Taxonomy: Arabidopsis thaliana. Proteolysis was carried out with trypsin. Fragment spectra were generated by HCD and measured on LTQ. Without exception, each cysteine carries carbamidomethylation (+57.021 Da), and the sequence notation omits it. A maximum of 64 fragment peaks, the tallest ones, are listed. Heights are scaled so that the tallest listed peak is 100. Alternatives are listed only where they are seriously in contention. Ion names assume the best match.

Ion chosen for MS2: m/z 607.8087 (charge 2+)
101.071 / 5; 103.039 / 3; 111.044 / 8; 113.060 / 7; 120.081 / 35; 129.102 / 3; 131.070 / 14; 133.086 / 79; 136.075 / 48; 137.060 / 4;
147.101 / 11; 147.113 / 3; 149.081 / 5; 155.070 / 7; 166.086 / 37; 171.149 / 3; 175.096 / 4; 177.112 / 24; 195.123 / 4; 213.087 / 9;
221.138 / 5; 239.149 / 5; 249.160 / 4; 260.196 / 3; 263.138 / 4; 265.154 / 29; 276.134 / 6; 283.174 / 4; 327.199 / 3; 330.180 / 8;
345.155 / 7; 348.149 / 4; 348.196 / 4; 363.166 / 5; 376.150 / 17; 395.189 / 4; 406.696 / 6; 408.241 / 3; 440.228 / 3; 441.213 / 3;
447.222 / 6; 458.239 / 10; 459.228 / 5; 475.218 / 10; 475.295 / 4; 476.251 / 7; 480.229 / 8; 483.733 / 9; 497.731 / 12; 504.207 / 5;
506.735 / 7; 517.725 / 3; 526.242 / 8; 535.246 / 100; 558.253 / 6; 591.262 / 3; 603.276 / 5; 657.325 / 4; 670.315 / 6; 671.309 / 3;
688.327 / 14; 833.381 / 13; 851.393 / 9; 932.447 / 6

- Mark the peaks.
  166.09 = y_1, 265.15 = y_2, 276.13 = b_2, 363.17 = b_3, 476.25 = b_4, 688.33 = b_6, 851.39 = b_7, 345.16 = b_3-H2O, 458.24 = b_4-H2O, 459.23 = b_4-NH3, 670.32 = b_6-H2O, 671.31 = b_6-NH3, 833.38 = b_7-H2O, 932.45 = b_8-H2O, 101.07 = a_1, 376.15 = internal PDY, 475.22 = internal PDYV, 120.08 = imm F, 136.08 = imm Y

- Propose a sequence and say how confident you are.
  QFSLPDYVVF
Confidence: 0.99

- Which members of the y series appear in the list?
  y1 and y2.

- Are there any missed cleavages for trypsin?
  No site was missed.

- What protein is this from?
  GDSL esterase/lipase At5g33370 (At5g33370, Q8LB81), residues 186 to 195; the same sequence is also encoded elsewhere (other genes: 2).